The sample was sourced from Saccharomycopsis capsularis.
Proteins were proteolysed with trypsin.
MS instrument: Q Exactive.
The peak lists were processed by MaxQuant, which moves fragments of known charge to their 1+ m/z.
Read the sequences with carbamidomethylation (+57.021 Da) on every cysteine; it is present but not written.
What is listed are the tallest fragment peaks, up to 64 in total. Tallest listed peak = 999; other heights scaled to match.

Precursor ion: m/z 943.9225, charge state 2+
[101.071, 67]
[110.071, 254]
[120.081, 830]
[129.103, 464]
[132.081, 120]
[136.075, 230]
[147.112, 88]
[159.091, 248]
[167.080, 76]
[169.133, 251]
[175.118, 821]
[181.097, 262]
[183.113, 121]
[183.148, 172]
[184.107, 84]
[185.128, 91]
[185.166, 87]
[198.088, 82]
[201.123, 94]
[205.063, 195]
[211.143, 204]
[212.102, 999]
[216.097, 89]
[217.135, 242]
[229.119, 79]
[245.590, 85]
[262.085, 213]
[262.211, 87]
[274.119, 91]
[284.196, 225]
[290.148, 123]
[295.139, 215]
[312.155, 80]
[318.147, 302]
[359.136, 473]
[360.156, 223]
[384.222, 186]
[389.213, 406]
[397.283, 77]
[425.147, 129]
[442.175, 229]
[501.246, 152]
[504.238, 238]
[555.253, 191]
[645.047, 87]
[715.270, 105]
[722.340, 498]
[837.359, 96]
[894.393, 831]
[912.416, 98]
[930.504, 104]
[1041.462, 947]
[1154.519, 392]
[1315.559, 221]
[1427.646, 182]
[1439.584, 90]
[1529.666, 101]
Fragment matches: b2 (212.102), y9 (1041.462), y8 (894.393), immonium F (120.081), y1 (175.118), y6 (722.340), b3 (359.136), y3 (389.213), y4 (504.238), b4-H2O (442.175), b3-CH4SO (295.139), internal-NM[+15.9949] (262.085), b5-H2O (555.253), y12 (1427.646), y2 (290.148), y7 (837.359), internal-IC (274.119), a2 (184.107)
Putative IDs:
#1 PNM[+15.9949]TICIFGDAFDVDR: near certain
Modified residues: oxidation on M3
Chemical formula: C81H123N21O27S2
Calculated monoisotopic mass: 1885.8339 Da
Precursor error: -1.8 ppm
Backbone bonds with an ion: 11 of 15
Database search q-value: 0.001
Stretches of unproven order: P1-N2, I5-I7, A11-F12